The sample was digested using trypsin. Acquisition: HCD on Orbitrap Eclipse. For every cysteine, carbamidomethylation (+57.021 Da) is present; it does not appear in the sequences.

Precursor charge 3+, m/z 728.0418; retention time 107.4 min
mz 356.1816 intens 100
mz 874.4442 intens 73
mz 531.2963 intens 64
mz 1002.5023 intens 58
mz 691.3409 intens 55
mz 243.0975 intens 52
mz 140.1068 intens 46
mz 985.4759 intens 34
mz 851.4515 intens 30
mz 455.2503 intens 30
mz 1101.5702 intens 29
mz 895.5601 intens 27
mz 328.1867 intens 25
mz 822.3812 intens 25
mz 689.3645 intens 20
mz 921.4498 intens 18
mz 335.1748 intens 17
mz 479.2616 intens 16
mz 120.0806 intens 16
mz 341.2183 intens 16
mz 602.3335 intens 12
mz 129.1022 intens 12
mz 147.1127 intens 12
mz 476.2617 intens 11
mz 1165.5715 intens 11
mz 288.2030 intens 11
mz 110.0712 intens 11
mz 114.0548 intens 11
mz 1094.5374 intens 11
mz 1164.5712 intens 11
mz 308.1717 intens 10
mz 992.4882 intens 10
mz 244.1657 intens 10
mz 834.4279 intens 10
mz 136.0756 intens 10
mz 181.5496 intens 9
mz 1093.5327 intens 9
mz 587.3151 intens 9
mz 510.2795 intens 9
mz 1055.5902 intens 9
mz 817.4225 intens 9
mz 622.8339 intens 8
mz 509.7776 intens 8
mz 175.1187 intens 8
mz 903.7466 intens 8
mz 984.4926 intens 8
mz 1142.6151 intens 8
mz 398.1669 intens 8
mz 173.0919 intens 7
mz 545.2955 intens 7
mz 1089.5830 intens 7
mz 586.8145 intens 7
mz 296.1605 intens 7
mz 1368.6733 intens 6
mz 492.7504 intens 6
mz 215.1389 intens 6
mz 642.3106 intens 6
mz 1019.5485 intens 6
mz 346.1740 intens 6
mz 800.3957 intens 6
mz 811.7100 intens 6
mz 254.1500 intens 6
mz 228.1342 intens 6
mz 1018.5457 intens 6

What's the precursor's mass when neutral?
The m/z less the proton mass (1.00728), all multiplied by 3, is 2181.104 Da.

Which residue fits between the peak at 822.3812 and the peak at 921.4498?
The spacing of 99.0686 matches valine (V), whose residue mass is 99.0684.

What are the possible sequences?
#1 IGHPAPNFK(+56.03)ATAVMPDGQFK - 90%

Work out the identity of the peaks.
immonium H 110.0712; immonium F 120.0806; y1-H2O 129.1022; y1 147.1127; b3 308.1717; b7-H2O²⁺ 335.1748; y6²⁺ 346.1740; int. PDGQ 398.1669; b5 476.2617; y4 479.2616; b9²⁺ 509.7776; b9²⁺ iso1 510.2795; b10²⁺ 545.2955; b11-H2O²⁺ 586.8145; b11-H2O²⁺ iso1 587.3151; y6 691.3409; y7 822.3812; b8 834.4279; y8 921.4498; y9 992.4882; b9 1018.5457; b9 iso1 1019.5485; b10 1089.5830; y10 1093.5327; y10 iso1 1094.5374; y11 1164.5712; y11 iso1 1165.5715

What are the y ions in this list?
y1, y4, y6, y7, y8, y9, y10 and y11.

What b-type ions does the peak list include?
b3, b5, b8, b9 and b10.

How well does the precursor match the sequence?
Theoretical m/z 728.0420; mass error -0.2 ppm.

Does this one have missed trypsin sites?
No missed sites.